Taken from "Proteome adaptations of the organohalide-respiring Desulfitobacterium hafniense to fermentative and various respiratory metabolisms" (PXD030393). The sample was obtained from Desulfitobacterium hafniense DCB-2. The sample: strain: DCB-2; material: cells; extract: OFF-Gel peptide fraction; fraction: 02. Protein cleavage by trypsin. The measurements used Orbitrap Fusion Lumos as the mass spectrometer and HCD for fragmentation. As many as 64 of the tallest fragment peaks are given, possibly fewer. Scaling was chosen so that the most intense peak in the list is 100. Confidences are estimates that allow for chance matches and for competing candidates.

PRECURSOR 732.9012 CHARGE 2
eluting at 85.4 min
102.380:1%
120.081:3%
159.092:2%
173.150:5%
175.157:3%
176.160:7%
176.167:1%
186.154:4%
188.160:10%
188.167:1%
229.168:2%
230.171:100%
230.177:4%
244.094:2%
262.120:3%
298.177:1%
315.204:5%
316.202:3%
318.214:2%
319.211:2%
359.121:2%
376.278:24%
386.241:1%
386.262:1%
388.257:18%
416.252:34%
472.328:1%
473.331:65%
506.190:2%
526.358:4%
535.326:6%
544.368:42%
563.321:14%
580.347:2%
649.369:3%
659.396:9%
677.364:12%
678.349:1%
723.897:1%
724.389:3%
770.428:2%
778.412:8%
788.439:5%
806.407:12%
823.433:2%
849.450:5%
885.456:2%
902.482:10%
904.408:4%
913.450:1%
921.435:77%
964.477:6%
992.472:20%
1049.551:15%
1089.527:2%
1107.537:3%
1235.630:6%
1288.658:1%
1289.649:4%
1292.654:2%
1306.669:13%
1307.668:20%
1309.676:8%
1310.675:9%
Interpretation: (tmt)-WFNEDAPK(tmt)
Match confidence: 99%
PTMs: a TMT 6/10/11-plex tag on the N-terminus and a TMT 6/10/11-plex tag on K8
Monoisotopic mass: 1463.7815 Da
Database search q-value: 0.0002
Organism: Desulfitobacterium hafniense
Observed mass: 1463.788 Da
Peak assignments: 230.171 = whole tag, 921.435 = b5, 473.331 = y2, 544.368 = y3, 416.252 = b1, 376.278 = y1, 992.472 = b6, 388.257 = a1, 1049.551 = y7, 563.321 = b2, 677.364 = b3, 806.407 = b4, 902.482 = y6, 659.396 = y4, 778.412 = a4, 535.326 = a2, 964.477 = a6, 788.439 = y5, 904.408 = b5-17, 526.358 = y3-18, 649.369 = a3, 724.389 = precursor-17^2, 120.081 = imm. F, 262.120 = int FN, 770.428 = y5-18, 359.121 = int NED, 885.456 = y6-17, 159.092 = imm. W, 1089.527 = b7, 506.190 = int FNED, 244.094 = int NE, 723.897 = precursor-18^2